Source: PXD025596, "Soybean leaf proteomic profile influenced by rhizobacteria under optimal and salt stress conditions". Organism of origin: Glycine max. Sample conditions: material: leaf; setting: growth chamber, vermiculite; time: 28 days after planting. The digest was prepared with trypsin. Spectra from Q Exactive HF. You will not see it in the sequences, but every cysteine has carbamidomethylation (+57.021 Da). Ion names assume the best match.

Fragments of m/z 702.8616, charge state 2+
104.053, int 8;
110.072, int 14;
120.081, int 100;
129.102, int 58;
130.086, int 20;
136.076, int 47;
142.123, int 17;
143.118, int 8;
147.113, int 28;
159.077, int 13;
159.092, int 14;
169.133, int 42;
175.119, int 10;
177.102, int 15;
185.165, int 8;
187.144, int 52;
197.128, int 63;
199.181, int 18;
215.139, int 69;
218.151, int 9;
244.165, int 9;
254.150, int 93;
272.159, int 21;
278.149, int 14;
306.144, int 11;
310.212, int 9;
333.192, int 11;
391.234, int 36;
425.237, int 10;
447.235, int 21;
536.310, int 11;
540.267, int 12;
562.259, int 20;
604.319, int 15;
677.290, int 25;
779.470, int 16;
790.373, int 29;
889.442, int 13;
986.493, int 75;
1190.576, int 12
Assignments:
m/z 147.113: y1
m/z 333.192: y2
m/z 447.235: y3
m/z 562.259: y4
m/z 677.290: y5
m/z 790.373: y6
m/z 889.442: y7
m/z 986.493: y8
m/z 1190.576: y10
m/z 215.139: b2
m/z 272.159: b3
m/z 129.102: y1-H2O
m/z 130.086: y1-NH3
m/z 197.128: b2-H2O
m/z 254.150: b3-H2O
m/z 187.144: a2
m/z 244.165: a3
m/z 159.077: int TG
m/z 306.144: int TGF
m/z 310.212: int PVI
m/z 425.237: int PVID
m/z 540.267: int PVIDD
m/z 120.081: immonium F
m/z 159.092: immonium W
Suggested sequence: ITGFPVIDDNWK, very high, 99%
Chemical formula: C66H97N15O19 | Calculated monoisotopic mass: 1403.7085 Da | Error: +0.1 ppm | Matched intensity: 73% | Bond coverage: 10 of 11 | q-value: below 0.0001 | Measured neutral mass: 1403.709 Da | Order not shown by the fragments: I1-T2